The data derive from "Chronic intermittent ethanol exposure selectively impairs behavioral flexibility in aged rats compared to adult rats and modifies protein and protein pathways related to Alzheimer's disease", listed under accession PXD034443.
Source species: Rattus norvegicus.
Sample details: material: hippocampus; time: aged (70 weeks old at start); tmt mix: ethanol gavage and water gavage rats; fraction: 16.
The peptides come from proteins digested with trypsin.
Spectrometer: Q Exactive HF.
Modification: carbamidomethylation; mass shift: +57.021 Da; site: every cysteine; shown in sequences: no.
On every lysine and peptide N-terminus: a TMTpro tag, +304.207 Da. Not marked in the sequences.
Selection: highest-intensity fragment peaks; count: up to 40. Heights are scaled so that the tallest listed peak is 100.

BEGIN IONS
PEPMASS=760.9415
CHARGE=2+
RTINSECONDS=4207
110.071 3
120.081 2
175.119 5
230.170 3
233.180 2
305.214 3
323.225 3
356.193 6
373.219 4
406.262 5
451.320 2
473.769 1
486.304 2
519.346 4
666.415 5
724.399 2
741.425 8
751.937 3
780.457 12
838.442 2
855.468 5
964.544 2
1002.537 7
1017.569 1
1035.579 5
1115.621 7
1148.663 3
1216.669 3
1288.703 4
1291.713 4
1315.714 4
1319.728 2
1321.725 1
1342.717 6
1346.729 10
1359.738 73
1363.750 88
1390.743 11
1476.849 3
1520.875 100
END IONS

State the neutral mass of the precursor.
1519.868 Da, calculated as (m/z − 1.00728) × 2.

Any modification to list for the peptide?
None to report.

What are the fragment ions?
y1 (175.119); y3 (373.219); y4 (486.304); y7 (741.425); y8 (855.468); y9 (1002.537); y10 (1115.621); b1 (406.262); b2 (519.346); b3 (666.415); b4 (780.457); b6 (964.544); b7 (1035.579); b8 (1148.663); y3-NH3 (356.193); y7-NH3 (724.399); y8-NH3 (838.442); b7-H2O (1017.569); precursor-H2O++ (751.937); precursor (1520.875); F immonium (120.081); intact tag (305.214)

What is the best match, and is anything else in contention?
TLFNPSALPTR [99%]

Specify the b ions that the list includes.
b1, b2, b3, b4, b6, b7 and b8.

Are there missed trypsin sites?
No site was missed.

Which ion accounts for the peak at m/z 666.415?
mz=666.415; ion=b3; description=the first 3 residues (TLF), charge 1+

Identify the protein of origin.
Cationic amino acid transporter 2 (Slc7a2, B5D5N9), residues 477 to 487; it is shared, with other genes numbering 1.